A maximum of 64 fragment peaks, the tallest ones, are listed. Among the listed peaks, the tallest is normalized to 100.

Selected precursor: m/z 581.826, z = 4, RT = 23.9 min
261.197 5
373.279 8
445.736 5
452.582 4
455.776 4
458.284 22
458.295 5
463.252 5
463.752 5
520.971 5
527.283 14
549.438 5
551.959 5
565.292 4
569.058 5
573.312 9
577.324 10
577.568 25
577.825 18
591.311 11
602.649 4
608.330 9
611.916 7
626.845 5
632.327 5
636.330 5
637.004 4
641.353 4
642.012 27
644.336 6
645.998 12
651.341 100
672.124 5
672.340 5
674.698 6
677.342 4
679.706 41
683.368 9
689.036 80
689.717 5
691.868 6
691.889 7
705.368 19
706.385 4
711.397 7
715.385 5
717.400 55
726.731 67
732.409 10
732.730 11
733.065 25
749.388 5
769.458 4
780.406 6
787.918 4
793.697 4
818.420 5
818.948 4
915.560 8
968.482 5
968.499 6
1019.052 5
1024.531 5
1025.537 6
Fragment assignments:
373.279	y3
458.284	y8^2
463.252	b8^2
463.752	b8^2 13C
527.283	b9^2
577.324	prec-18^4
577.568	prec-17^4
591.311	b10^2
608.330	b16^3
632.327	b11-17^2
651.341	b17^3
689.036	b18^3
691.889	y12-17^2
705.368	b12^2
726.731	b19^3
780.406	b7-17
818.420	b14-17^2
915.560	y8
1024.531	b18-17^2
Ranked matches:
  QRRTGPTQQQVESRLGELLK (90%)
PTMs: none
Calculated mass: 2323.2720 Da
Intensity explained: 51%
From protein: MAPK regulated corepressor interacting protein 2 (Mcrip2, Q9CQB2)
Position in protein: 14-33
Observed mass: 2323.275 Da

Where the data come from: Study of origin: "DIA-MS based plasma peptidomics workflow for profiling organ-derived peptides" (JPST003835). Organism: Mus musculus. Experimental condition: material: kidney; extract: endogenous peptide extract. Protease: none. These spectra were measured on timsTOF HT.